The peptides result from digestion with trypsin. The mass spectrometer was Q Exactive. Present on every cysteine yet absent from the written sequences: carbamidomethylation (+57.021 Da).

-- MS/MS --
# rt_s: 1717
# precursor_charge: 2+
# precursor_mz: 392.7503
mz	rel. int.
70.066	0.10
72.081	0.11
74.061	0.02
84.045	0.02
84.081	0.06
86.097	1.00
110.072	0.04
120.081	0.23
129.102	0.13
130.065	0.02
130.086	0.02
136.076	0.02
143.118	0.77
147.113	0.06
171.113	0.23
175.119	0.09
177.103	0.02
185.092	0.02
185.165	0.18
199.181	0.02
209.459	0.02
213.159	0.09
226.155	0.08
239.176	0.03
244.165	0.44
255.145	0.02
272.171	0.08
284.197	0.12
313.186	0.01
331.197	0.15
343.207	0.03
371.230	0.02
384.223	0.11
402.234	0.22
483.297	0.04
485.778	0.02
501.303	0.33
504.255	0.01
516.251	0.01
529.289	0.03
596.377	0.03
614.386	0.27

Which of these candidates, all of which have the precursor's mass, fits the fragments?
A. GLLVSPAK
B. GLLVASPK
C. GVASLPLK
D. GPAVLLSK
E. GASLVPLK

The peptide is GLLVASPK (B). How many b and y ions does each candidate match? 6 for A, 8 for B, 1 for C, 1 for D and 1 for E.

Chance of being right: 0.90
Other candidates: GLIVASPK, probability 0.05
Peak identities, assuming the first: 147.11 (y1); 244.17 (y2); 331.20 (y3); 402.23 (y4); 501.30 (y5); 614.39 (y6); 171.11 (b2); 284.20 (b3); 129.10 (y1-H2O); 130.09 (y1-NH3); 226.16 (y2-H2O); 313.19 (y3-H2O); 384.22 (y4-H2O); 483.30 (y5-H2O); 596.38 (y6-H2O); 143.12 (a2); 185.09 (internal SP); 185.17 (internal LV-CO); 213.16 (internal LV); 371.23 (internal LVAS); 70.07 (Imm-P); 72.08 (Imm-V); 84.08 (Imm-K-NH3); 86.10 (Imm-L/I)